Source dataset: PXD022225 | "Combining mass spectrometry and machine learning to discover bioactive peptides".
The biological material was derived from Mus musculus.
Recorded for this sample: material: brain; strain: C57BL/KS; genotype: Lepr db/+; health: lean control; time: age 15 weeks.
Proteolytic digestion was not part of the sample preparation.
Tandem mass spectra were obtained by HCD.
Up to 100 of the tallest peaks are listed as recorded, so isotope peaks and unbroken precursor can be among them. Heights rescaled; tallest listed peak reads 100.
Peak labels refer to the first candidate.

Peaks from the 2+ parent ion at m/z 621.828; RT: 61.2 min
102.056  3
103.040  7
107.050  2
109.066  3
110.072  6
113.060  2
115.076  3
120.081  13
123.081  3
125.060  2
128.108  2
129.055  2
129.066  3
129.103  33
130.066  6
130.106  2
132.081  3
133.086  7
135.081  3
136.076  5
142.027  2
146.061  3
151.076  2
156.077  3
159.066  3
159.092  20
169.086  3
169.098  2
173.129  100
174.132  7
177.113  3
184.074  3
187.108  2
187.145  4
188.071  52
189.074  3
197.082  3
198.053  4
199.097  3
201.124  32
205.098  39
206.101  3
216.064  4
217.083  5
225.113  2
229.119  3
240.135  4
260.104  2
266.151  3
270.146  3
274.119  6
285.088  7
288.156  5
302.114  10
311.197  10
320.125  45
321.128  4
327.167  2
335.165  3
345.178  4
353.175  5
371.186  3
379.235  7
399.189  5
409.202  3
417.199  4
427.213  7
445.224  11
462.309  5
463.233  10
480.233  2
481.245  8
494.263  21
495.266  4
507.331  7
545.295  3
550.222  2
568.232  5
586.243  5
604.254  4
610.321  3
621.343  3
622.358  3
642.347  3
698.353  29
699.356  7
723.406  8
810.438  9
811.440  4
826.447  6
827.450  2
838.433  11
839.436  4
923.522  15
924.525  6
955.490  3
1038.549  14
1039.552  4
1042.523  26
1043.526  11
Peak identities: 173.129 [a(2)]; 320.125 [y(2)]; 205.098 [y(1)]; 201.124 [b(2)]; 698.353 [y(6)]; 1042.523 [y(9)]; 494.263 [internal PPAID]; 159.092 [immonium W]; 923.522 [b(9)]; 1038.549 [b(10)]; 1043.526 [y(9)+i]; 302.114 [y(2)-H2O]; 810.438 [b(8)]; 379.235 [internal PPAI]; 699.356 [y(6)+i]; 174.132 [a(2)+i]; 924.525 [b(9)+i]; 826.447 [y(7)]; 217.083 [internal SE]; 288.156 [b(3)]; 399.189 [b(4)-H2O]; 1039.552 [b(10)+i]; 321.128 [y(2)+i]; 417.199 [b(4)]; 345.178 [internal SEK]; 811.440 [b(8)+i]; 495.266 [internal PPAID+i]; 229.119 [internal ID]; 102.056 [immonium E]; 206.101 [y(1)+i]; 270.146 [b(3)-H2O]; 955.490 [y(8)]; 545.295 [b(5)]; 642.347 [b(6)]; 266.151 [internal PPA]; 169.098 [internal PA]; 327.167 [internal SEK-H2O]; 827.450 [y(7)+i]
Sequence: SLSEKPPAIDW
Probability: 99%
Other contenders: none
Molecular formula: C57H87N13O18; Monoisotopic mass: 1241.6292 Da; Intensity explained: 58%; Bond coverage: 8 of 10; Species: Mus musculus; Residues whose order the peaks leave open: S1-L2, P7-A8